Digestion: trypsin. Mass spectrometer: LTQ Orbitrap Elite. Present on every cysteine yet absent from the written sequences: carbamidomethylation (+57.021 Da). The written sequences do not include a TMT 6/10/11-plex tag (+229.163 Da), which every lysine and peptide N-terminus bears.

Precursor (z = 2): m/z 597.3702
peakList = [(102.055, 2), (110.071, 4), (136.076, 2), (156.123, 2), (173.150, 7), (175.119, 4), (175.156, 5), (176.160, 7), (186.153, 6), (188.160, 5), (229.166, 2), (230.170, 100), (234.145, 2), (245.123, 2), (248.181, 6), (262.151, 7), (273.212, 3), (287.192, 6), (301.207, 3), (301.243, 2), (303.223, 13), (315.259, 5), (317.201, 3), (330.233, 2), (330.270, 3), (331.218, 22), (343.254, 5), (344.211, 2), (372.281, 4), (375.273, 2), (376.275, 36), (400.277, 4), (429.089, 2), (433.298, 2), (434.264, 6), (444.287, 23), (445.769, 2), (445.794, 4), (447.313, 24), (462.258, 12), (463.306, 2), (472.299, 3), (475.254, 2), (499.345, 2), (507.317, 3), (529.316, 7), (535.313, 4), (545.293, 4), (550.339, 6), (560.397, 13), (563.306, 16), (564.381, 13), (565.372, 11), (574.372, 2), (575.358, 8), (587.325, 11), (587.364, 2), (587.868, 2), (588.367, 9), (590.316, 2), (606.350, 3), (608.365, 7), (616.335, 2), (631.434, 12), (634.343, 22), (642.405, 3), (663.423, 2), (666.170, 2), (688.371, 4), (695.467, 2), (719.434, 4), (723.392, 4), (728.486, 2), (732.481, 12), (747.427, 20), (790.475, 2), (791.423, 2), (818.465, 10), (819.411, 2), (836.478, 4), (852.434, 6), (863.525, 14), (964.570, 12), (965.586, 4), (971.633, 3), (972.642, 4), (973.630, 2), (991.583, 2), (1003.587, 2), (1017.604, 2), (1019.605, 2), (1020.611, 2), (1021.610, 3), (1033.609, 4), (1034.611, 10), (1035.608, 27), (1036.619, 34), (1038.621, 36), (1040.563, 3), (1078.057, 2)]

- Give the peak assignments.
  230.170 -> cleaved tag, 303.223 -> a1, 331.218 -> b1, 376.275 -> y1, 434.264 -> a2, 447.313 -> y2, 462.258 -> b2, 535.313 -> a3, 545.293 -> b3-H2O, 560.397 -> y3, 563.306 -> b3, 588.367 -> precursor-H2O++, 606.350 -> a4, 616.335 -> b4-H2O, 631.434 -> y4, 634.343 -> b4, 719.434 -> a5, 732.481 -> y5, 747.427 -> b5, 790.475 -> a6, 818.465 -> b6, 863.525 -> y6

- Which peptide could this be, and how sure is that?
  {"TMTALAK": "99%"}